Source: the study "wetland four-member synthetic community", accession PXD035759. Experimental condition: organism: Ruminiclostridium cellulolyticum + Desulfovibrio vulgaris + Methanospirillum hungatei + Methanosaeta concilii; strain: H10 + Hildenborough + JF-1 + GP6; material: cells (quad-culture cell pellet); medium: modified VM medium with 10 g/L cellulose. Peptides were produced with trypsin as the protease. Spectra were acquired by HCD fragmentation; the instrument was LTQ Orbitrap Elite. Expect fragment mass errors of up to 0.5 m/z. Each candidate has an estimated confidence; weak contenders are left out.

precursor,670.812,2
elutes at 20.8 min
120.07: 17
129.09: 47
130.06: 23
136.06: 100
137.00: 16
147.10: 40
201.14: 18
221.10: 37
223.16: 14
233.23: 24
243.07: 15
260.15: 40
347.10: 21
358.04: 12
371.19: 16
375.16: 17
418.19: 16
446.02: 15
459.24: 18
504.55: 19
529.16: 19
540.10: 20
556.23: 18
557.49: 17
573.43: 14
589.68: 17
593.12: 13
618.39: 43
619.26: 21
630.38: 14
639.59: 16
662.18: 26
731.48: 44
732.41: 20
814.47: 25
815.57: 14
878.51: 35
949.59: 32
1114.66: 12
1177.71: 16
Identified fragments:
147.10 y1+
504.55 y4+
618.39 y5+
731.48 y6+
878.51 y7+
949.59 y8+
1177.71 y11+
589.68 y11++
221.10 b2+
129.09 y1-H2O+
375.16 b4-NH3+
260.15 y2+ or b3-H2O+
662.18 p-H2O++
619.26 y5+ 13C
732.41 y6+ 13C
Match: YGGNAM[Oxidation]INDELK
Certainty: 99%
Mods: oxidation on M6
Theoretical neutral mass: 1339.6078 Da
Backbone bonds with an ion: 8 of 11
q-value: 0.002
Protein's organism: Ruminiclostridium cellulolyticum
Observed mass: 1339.609 Da